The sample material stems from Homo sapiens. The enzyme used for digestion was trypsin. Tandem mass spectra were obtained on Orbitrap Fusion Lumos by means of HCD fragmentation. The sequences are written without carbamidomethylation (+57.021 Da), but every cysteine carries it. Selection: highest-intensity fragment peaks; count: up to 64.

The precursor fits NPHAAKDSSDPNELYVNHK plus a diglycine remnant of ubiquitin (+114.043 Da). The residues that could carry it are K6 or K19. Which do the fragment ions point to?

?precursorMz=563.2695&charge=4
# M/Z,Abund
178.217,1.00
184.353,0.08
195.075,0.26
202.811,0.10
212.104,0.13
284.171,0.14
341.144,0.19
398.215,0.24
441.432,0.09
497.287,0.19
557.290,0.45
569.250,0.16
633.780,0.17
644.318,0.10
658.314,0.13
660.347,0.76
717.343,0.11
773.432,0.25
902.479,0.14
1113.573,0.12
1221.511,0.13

Assigned site K6: NPHAAK(gg)DSSDPNELYVNHK. For y9^2 at 557.290, y5 at 660.347 and y6 at 773.432, K6 gives a match and placement on K19 gives none.

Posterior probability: 99%
Fragment annotation: {"195.075": "b2-17", "212.104": "b2", "284.171": "y2", "341.144": "internal-PNE", "398.215": "y3", "497.287": "y4", "557.290": "y9^2", "569.250": "b10^2", "658.314": "y11^2", "660.347": "y5", "773.432": "y6", "902.479": "y7", "1113.573": "y9"}